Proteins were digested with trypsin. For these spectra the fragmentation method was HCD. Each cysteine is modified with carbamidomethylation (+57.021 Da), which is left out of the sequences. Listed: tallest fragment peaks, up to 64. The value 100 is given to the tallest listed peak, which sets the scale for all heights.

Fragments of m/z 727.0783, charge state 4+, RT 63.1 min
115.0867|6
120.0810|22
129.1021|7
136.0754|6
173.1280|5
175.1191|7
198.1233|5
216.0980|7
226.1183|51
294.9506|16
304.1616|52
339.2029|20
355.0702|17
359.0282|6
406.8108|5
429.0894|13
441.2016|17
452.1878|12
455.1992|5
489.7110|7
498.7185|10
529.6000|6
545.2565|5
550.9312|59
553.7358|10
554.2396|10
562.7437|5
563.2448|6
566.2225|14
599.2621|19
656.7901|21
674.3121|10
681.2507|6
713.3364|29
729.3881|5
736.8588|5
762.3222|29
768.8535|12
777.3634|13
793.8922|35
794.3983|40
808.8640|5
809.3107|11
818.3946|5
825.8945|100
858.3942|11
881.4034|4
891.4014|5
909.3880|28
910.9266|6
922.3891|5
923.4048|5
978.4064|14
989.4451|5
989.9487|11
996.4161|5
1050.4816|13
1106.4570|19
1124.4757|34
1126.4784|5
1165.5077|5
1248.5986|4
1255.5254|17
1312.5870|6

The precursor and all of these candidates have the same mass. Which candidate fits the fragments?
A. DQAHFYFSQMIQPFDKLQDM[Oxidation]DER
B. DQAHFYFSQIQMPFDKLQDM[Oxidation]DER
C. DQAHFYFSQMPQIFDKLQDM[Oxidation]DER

Candidate C, DQAHFYFSQMPQIFDKLQDM[Oxidation]DER. b and y ion matches: 23 for A, 20 for B and 25 for C.

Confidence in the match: confident
Fragment annotation: y1 = 175.1191, y2 = 304.1616, y4 = 566.2225, y5 = 681.2507, y6 = 809.3107, y7 = 922.3891, y8 = 1050.4816, y9 = 1165.5077, y10 = 1312.5870, y10^2 = 656.7901, y11^2 = 713.3364, y12^2 = 777.3634, y13^2 = 825.8945, y13^3 = 550.9312, y14^2 = 891.4014, b4 = 452.1878, b5 = 599.2621, b6 = 762.3222, b7 = 909.3880, b7^2 = 455.1992, b8 = 996.4161, b8^2 = 498.7185, b9 = 1124.4757, b9^2 = 562.7437, b10 = 1255.5254, y7-CH4SO = 858.3942, y12-NH3^2 = 768.8535, y13-CH4SO^2 = 793.8922, y16-H2O^2 = 989.9487, b8-H2O = 978.4064, b8-H2O^2 = 489.7110, b9-H2O = 1106.4570, b9-H2O^2 = 553.7358, b9-NH3^2 = 554.2396, a2 = 216.0980, int. PQ-CO = 198.1233, int. PQ = 226.1183, int. PQI = 339.2029, int. PQIFDK = 729.3881, Imm-F = 120.0810, Imm-Y = 136.0754, b9^2+i = 563.2448, y13-CH4SO^2+i = 794.3983